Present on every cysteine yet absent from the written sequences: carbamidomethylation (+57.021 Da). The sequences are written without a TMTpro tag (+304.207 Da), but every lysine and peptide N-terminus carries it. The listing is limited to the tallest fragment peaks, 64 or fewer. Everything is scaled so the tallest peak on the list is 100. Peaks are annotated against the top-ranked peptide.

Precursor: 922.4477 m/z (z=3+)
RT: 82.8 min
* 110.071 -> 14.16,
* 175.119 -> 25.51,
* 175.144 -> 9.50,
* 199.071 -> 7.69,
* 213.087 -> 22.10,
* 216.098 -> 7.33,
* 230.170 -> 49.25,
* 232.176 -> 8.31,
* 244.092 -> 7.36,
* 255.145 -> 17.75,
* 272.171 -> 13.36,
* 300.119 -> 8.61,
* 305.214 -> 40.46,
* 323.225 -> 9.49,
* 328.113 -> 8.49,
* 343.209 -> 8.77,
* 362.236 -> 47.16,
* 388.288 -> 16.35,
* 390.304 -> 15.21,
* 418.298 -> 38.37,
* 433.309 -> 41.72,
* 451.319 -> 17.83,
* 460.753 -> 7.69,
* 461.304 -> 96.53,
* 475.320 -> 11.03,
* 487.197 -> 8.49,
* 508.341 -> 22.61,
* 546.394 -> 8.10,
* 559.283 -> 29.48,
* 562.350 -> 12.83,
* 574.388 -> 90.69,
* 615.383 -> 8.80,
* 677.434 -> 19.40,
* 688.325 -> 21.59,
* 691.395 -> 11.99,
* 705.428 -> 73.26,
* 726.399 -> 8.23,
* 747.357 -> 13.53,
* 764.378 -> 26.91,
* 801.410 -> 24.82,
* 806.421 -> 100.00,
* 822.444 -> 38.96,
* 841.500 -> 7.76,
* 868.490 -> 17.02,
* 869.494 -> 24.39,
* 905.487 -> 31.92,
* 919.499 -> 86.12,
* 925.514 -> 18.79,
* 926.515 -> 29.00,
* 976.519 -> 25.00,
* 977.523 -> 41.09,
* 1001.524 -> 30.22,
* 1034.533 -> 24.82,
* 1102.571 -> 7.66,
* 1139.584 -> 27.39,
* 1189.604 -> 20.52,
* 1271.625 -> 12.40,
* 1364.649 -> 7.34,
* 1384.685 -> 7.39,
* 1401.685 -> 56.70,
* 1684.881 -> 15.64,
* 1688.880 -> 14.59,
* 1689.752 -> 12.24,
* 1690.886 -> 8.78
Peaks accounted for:
ion	m/z
y1	175.119
y2	272.171
y3	343.209
y5	559.283
y6	688.325
y7	801.410
y9	1001.524
y10	1102.571
y11	1189.604
y13	1401.685
b1	418.298
b2	475.320
b3	562.350
b4	691.395
b5	806.421
b6	905.487
b7	1034.533
b10	1364.649
y2-NH3	255.145
a1	390.304
int. PDS	300.119
int. DPD	328.113
tag ion	305.214
Candidates:
- LGSEDVESQDPDSTSLLESEAPR: very strong
Modified residues: only the fixed ones | Chemical formula: C108[13C]7H186N28[15N]2O48 | Calculated mass: 2764.3211 Da | Precursor mass error: +0.1 ppm | Bonds covered: 17 of 22 | Source protein: E3 ubiquitin-protein ligase TRIM47 (Trim47, Q8C0E3) | Neutral mass: 2764.321 Da | Order not fixed by the main ion series: S8-D10, P11-D12, S15-L16, S19-E20

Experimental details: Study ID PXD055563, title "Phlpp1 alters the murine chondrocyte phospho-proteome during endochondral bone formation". The origin of the sample is Mus musculus. Enzymatic digestion was performed using trypsin. Instrument: Orbitrap Fusion Lumos.